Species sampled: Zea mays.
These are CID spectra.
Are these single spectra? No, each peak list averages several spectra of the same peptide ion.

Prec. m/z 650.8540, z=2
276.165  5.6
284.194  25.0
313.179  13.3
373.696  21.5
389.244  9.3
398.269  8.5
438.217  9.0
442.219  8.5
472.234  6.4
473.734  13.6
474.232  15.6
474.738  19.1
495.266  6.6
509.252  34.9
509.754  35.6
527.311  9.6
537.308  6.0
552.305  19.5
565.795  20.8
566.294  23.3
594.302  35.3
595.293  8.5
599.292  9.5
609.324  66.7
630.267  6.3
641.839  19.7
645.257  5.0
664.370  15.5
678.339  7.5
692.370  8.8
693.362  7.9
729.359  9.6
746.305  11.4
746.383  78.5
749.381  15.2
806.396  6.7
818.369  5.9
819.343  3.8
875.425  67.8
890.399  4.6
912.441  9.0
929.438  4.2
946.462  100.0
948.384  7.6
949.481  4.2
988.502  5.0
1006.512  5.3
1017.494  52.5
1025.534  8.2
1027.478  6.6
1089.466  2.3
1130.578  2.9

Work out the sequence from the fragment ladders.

The precursor appears at m/z 650.8540 with charge 2+; its neutral mass is 1299.693 Da.

The y-ion series, read from the C-terminus, with a start of 19.018 (water plus a proton):
y2 276.165: +257.147 = a gap that could be E + K, or R + T
y3 389.244: +113.079 = L/I
y4 552.305: +163.061 = Y
y5 609.324: +57.019 = G
y6 746.383: +137.059 = H
y7 875.425: +129.042 = E
y8 946.462: +71.037 = A
y9 1017.494: +71.032 = A
y10 1130.578: +113.084 = L/I
Delta mass, final y ion to intact peptide (MH+): 170.12 = a gap that could be A + V, or G + L/I

b ions: N-terminus first, starting mass one proton (1.007):
b 284.194: +283.187 = an open gap
b 692.370: +408.176 = an open gap
b 749.381: +57.011 = G
b 912.441: +163.060 = Y
b 1025.534: +113.093 = L/I
Whole peptide (MH+, less water) minus the last b ion: 257.16 = a gap that could be E + K, or R + T

These singly charged ions give only part of the sequence: (170.12 Da)LAAEHGYL(257.147 Da). Each L may be isoleucine.

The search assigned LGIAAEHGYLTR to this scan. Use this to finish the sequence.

170.12 Da is LG, whose residues add up to 170.106.
257.147 Da is TR, whose residues add up to 257.149.
Peptide mass: 1299.694 Da (calculated).

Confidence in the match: almost certain, 99%
Peak annotations: 276.165 [y2] | 389.244 [y3] | 552.305 [y4] | 609.324 [y5] | 746.383 [y6] | 373.696 [y6^2] | 875.425 [y7] | 438.217 [y7^2] | 946.462 [y8] | 473.734 [y8^2] | 1017.494 [y9] | 509.252 [y9^2] | 1130.578 [y10] | 565.795 [y10^2] | 594.302 [y11^2] | 284.194 [b3] | 692.370 [b7] | 749.381 [b8] | 912.441 [b9] | 1025.534 [b10] | 729.359 [y6-NH3] | 929.438 [y8-NH3] | 664.370 [a7] | 641.839 [p-H2O^2] | 313.179 [GIAA internal] | 474.232 [y8^2 isotope] | 509.754 [y9^2 isotope] | 566.294 [y10^2 isotope] | 693.362 [b7 isotope]